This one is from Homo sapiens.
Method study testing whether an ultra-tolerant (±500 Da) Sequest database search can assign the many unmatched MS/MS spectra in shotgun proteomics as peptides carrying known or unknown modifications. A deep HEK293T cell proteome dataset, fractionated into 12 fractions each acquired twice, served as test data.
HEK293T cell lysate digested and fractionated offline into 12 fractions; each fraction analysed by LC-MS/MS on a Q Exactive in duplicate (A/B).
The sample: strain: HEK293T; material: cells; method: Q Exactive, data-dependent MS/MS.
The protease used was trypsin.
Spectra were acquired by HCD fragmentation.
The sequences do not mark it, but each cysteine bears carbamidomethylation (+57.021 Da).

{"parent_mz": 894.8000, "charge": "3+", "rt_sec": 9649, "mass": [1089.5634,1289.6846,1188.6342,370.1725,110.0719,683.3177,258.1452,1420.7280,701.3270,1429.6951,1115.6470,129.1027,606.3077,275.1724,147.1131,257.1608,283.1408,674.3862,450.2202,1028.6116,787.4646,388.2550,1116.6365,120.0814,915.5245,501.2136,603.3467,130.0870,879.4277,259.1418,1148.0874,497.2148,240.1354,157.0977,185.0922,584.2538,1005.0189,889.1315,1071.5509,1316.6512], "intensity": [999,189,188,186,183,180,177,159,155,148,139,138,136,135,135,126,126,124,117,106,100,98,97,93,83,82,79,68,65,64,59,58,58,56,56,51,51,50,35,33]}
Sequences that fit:
- EAETLREQLSSANHSLQLASQIQK as its M+1 isotope | 0.75
- EAETLREQLSSAN[Deamidated]HSLQLASQIQK | 0.05
- EAETLREQ[Deamidated]LSSANHSLQLASQIQK | 0.05
Organism: Homo sapiens
Ion assignments, taking the likeliest candidate: 110.07: imm H | 129.10: y1-H2O | 130.09: y1-NH3 | 147.11: y1 | 257.16: y2-H2O | 258.15: y2-NH3 | 275.17: y2 | 388.26: y3 | 603.35: y5 | 674.39: y6 | 787.46: y7 | 915.52: y8 | 1028.61: y9 | 1115.65: y10 | 1429.70: b13
Likely also present: SPGQMTVPLCIGVSTDK, charge 2, m/z 895.45; its peaks: 185.09: b2 | 370.17: b4 | 450.22: y4 | 501.21: b5 | 606.31: y6 | 701.33: b7 | 879.43: y8 | 1089.56: y10 | 1188.63: y11 | 1289.68: y12 | 1420.73: y13